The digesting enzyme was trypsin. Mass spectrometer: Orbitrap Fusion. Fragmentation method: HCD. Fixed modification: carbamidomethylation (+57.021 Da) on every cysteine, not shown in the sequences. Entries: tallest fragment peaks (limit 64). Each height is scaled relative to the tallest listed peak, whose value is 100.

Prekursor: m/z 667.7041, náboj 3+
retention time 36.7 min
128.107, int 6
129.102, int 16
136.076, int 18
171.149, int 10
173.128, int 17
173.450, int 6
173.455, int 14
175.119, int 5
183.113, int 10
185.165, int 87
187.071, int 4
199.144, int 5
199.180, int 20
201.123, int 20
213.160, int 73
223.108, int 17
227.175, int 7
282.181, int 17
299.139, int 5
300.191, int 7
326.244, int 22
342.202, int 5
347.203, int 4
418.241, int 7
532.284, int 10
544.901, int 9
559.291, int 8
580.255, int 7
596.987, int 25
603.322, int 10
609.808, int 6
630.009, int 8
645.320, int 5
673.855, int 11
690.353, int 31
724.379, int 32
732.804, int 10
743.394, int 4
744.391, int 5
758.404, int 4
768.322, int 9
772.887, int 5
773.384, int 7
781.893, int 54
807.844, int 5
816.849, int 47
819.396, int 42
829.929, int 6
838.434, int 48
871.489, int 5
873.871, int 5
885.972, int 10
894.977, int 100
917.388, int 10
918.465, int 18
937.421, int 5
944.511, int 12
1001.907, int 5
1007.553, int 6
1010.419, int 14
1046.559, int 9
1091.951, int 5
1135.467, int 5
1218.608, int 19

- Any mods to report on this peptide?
  Negative.

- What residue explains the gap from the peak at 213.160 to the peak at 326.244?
  A gap of 113.084 fits leucine or isoleucine (L/I), residue mass 113.084.

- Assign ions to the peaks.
  175.12 y1 +R; 347.20 y3 +AT; 418.24 y4 +A; 532.28 y5 +N; 603.32 y6 +A; 690.35 y7 +S; 819.40 y8 +E; 918.47 y9 +V; 1046.56 y10 +K; 1218.61 y12 +GD; 609.81 y12^2; 673.86 y13^2 +K; 724.38 y14^2 +T; 781.89 y15^2 +D; 838.43 y16^2 +I; 559.29 y16^3; 894.98 y17^2 +L; 596.99 y17^3; 944.51 y18^2 +V; 630.01 y18^3; 213.16 b2 +LV; 326.24 b3 +L; 772.89 y15-H2O^2; 773.38 y15-NH3^2; 829.93 y16-NH3^2; 885.97 y17-H2O^2; 185.17 a2; 199.18 LI-CO internal; 227.18 LI internal; 342.20 LID internal

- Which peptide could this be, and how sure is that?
  1. LVLIDTKGDKVESANAATR - near certain, 99%